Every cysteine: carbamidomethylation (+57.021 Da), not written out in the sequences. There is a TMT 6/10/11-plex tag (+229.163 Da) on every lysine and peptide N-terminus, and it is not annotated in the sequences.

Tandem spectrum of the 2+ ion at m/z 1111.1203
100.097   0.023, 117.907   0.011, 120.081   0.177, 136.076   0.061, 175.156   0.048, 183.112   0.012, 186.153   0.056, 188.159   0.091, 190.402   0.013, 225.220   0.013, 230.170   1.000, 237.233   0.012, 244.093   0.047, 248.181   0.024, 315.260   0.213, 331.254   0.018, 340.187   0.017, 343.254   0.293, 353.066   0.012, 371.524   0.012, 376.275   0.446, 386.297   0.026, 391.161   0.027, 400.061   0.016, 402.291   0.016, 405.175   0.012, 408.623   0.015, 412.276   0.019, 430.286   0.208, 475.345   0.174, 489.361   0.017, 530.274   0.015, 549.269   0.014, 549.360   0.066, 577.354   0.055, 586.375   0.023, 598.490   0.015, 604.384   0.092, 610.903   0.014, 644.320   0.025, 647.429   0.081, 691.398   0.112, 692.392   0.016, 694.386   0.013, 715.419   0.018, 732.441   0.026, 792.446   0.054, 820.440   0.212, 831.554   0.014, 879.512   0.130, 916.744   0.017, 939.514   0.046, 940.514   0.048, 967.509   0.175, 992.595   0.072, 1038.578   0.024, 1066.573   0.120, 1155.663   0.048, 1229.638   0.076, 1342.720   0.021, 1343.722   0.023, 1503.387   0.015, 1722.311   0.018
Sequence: ISFNEFVYIFQEVK
Confidence: very strong
Theoretical neutral mass: 2220.2236 Da
Cleavages seen: 13 of 13
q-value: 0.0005
Source protein: Plastin-3 (Pls3, Q99K51)
Position in protein: 72-85
Neutral mass: 2220.226 Da
Residues whose order the peaks leave open: none
Fragment matches:
m/z 120.081: imm(F)
m/z 136.076: imm(Y)
m/z 230.170: tag ion
m/z 244.093: internal NE
m/z 315.260: a1
m/z 343.254: b1
m/z 376.275: y1
m/z 391.161: internal FNE
m/z 402.291: a2
m/z 405.175: internal FQE
m/z 412.276: b2-H2O
m/z 430.286: b2
m/z 475.345: y2
m/z 549.360: a3
m/z 577.354: b3
m/z 586.375: y3-H2O
m/z 604.384: y3
m/z 691.398: b4
m/z 692.392: y9-H2O 2+
m/z 715.419: y4-NH3
m/z 732.441: y4
m/z 792.446: a5
m/z 820.440: b5
m/z 879.512: y5
m/z 939.514: a6
m/z 940.514: a6 isotope
m/z 967.509: b6
m/z 992.595: y6
m/z 1038.578: a7
m/z 1066.573: b7
m/z 1155.663: y7
m/z 1229.638: b8
m/z 1342.720: b9
m/z 1343.722: b9 isotope

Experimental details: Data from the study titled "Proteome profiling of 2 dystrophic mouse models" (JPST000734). Taxonomy: Mus musculus. The sample was digested using trypsin. Recorded with HCD fragmentation (instrument: Q Exactive).